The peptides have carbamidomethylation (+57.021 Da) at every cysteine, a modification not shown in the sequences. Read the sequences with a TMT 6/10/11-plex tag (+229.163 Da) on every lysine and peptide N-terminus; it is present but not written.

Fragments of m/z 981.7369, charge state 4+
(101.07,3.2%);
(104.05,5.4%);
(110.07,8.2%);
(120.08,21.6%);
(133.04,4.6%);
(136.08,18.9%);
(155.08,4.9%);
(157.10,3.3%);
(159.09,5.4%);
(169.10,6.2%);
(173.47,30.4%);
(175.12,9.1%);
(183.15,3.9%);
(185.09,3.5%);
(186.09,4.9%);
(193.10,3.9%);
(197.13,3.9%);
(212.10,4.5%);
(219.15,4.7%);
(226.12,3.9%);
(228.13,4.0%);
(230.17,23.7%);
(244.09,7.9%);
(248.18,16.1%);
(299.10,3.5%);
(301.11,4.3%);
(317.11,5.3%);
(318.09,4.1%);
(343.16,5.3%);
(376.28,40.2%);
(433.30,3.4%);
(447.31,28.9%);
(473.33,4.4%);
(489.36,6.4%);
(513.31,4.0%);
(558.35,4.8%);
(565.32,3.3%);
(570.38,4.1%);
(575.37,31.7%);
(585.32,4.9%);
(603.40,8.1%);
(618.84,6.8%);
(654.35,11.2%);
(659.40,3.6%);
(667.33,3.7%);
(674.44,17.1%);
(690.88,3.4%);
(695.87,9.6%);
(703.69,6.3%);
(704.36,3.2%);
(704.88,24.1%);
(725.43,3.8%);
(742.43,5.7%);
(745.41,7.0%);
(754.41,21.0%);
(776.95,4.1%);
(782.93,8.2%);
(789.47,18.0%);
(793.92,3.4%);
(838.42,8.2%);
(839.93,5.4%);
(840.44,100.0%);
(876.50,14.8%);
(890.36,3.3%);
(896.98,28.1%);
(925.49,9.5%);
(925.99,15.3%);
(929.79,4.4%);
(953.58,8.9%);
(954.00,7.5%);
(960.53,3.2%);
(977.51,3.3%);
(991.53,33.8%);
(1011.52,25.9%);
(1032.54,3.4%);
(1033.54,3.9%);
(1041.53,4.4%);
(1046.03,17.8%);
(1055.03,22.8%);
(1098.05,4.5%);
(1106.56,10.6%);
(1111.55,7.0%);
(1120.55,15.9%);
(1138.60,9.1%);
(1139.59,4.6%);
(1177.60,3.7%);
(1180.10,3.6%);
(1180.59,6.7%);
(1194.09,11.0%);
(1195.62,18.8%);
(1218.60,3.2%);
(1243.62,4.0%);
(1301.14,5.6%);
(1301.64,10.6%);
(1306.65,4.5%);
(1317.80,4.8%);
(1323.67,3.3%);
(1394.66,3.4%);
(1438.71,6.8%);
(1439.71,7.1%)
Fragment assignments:
ion	m/z
b16^2	840.44
y1	376.28
y7	991.53
y3	575.37
y2	447.31
b17^2	896.98
b20^2	1011.52
b13^2	704.88
whole tag	230.17
b21^2	1055.03
F immonium	120.08
b14^2	754.41
y9	1195.62
y5	789.47
b21-H2O^2	1046.03
y4	674.44
b22^2	1120.55
b18^2 isotope	925.99
y6	876.50
b12^2	654.35
b23^2	1194.09
b25^2 isotope	1301.64
b13-H2O^2	695.87
b18^2	925.49
y8	1138.60
b15^2	782.93
int(DQ)	244.09
b19^2	954.00
y11 isotope	1439.71
b22-H2O^2	1111.55
b14-H2O^2	745.41
b11^2	618.84
y11	1438.71
b25^2	1301.14
M immonium	104.05
int(VDQ)	343.16
int(GGDS)	317.11
int(GP)	155.08
int(GQ)	186.09
y3-NH3	558.35
y10-NH3	1306.65
int(DQG)	301.11
int(N[Deamidated]SD)	318.09
int(VQ)	228.13
b24^2	1243.62
int(PQ)	226.12
b5	725.43
y9-H2O	1177.60
int(VG)	157.10
y10	1323.67
Q immonium	101.07
Candidate sequences:
* GGPQRPGQTGAATVGDIGGDSMFVDQGFN[Deamidated]SDVQAK, probability 0.99
Modified residues: deamidation on N29; Calculated monoisotopic mass: 3922.9161 Da; Source protein: Uncharacterized protein (CTHT_0033440, G0S5S4); Taxon: Chaetomium thermophilum

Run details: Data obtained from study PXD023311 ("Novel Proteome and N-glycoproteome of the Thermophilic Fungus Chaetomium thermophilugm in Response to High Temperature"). Organism of origin: Thermochaetoides thermophila. Experimental condition: strain: CGMCC 3.17990; material: mycelium; medium: CCM medium; time: 3 days growth; temperature: 30, 50 and 55 °C mixed in one TMT set; fraction: 4. The protease used was trypsin. MS/MS on Q Exactive Plus, fragmentation by HCD.